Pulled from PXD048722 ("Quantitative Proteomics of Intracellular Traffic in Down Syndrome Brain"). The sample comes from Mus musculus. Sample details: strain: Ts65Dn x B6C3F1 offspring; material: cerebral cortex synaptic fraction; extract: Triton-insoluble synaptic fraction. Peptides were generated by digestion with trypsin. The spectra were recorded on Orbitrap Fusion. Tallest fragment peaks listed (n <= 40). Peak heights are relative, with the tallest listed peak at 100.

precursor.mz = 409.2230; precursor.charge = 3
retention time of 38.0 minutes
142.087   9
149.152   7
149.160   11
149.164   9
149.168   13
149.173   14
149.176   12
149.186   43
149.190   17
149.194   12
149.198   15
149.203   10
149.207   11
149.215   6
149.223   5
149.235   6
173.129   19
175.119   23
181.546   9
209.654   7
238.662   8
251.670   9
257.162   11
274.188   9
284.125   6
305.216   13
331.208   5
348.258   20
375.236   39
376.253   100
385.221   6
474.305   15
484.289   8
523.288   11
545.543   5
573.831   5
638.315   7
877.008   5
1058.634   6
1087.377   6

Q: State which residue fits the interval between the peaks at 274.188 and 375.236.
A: It works out to 101.048, which fits threonine (T) (residue mass 101.048).

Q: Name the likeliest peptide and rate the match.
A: (tmtpro)-AM(ox)DNVTVR
Confidence: firm, 99%
Lower-ranked matches: none

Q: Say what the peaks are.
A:
  376.25 b1
  375.24 y3
  175.12 y1
  348.26 a1
  474.31 y4
  305.22 cleaved tag
  257.16 y2-NH3
  523.29 b2
  274.19 y2
  638.32 b3

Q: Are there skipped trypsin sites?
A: No, none.

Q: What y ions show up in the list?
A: y1, y2, y3 and y4.